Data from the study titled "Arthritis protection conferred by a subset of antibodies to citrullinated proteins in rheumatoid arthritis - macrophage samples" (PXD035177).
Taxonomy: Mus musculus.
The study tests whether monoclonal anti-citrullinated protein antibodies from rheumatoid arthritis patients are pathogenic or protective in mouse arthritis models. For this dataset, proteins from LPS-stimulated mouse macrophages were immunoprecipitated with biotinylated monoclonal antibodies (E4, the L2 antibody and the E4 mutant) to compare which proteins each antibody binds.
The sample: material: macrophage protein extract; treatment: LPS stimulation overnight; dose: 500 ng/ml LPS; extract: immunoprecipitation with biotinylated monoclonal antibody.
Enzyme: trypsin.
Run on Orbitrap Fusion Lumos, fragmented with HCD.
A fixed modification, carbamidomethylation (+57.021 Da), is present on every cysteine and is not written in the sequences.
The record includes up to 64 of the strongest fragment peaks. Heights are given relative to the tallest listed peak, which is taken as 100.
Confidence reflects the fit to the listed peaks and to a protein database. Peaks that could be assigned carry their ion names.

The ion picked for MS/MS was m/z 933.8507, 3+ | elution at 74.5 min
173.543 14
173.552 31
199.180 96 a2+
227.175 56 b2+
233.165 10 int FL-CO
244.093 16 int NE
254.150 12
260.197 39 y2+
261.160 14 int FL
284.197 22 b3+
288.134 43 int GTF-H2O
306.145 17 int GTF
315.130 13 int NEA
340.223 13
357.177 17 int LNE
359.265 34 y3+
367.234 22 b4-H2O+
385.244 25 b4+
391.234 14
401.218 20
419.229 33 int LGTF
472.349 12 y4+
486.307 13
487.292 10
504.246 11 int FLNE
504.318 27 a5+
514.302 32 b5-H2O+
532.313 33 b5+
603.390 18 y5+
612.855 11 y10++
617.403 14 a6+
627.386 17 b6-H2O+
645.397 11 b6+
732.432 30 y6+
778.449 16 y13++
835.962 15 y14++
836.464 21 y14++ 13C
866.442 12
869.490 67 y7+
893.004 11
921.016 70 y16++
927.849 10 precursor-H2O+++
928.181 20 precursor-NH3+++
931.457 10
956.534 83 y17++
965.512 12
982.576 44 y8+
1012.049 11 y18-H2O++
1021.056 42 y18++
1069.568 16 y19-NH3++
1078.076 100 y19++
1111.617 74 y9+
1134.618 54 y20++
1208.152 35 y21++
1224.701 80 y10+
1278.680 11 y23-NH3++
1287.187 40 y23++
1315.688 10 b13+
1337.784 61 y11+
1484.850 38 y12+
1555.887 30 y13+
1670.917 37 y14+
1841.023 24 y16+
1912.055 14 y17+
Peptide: LLGTFLNEAGLDAFLLELHEMIVLK, almost certain
Mods: none
Molecular formula: C131H211N29O36S
Calculated mass: 2798.5292 Da
Precursor mass error: +0.4 ppm
Intensity explained: 91%
Observed mass: 2798.530 Da
Order taken from the database: G10-L11, L24-K25